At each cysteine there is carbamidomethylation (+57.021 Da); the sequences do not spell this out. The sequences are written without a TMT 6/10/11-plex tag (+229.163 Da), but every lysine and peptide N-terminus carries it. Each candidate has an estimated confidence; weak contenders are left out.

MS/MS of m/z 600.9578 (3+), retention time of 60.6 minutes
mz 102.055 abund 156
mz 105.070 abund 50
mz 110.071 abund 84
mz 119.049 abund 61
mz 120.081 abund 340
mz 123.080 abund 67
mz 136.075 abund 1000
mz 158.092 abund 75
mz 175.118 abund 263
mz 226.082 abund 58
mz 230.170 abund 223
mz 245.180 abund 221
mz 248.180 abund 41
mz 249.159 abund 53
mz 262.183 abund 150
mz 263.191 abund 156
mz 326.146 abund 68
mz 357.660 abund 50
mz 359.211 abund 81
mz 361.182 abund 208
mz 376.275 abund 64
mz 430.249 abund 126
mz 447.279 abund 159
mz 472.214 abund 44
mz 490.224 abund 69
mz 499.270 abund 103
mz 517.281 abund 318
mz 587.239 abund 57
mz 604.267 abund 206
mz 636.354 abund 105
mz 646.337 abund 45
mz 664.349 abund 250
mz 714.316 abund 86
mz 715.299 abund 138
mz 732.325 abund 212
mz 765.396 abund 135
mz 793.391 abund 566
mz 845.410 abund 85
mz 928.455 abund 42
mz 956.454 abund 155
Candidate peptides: {"EASFEYLQNEGER": 0.99}
Elemental formula: C75[13C]4H118N19[15N]O28
Theoretical neutral mass: 1799.8529 Da
Error: -0.7 ppm
Explained intensity: 81%
Bond coverage: 11 of 12
Measured neutral mass: 1799.852 Da
Peak labels:
175.118 y1
361.182 y3
490.224 y4
604.267 y5
732.325 y6
845.410 y7
359.211 b1
430.249 b2
517.281 b3
664.349 b4
793.391 b5
956.454 b6
158.092 y1-NH3
472.214 y4-H2O
587.239 y5-NH3
714.316 y6-H2O
715.299 y6-NH3
357.660 y6-H2O^2
499.270 b3-H2O
646.337 b4-H2O
636.354 a4
765.396 a5
928.455 a6
102.055 immonium E
120.081 immonium F
136.075 immonium Y
230.170 tag ion

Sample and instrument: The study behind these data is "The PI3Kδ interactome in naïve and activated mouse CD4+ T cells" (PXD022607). Sample organism: Mus musculus. The sample: material: CD4+ T cell blasts; extract: streptavidin affinity purification; mixed: p110δ-AviTag vs control pull-down, unstimulated vs TCR-stimulated. The proteins had been digested by trypsin. The mass spectrometer used was Q Exactive Plus, with HCD as the fragmentation method.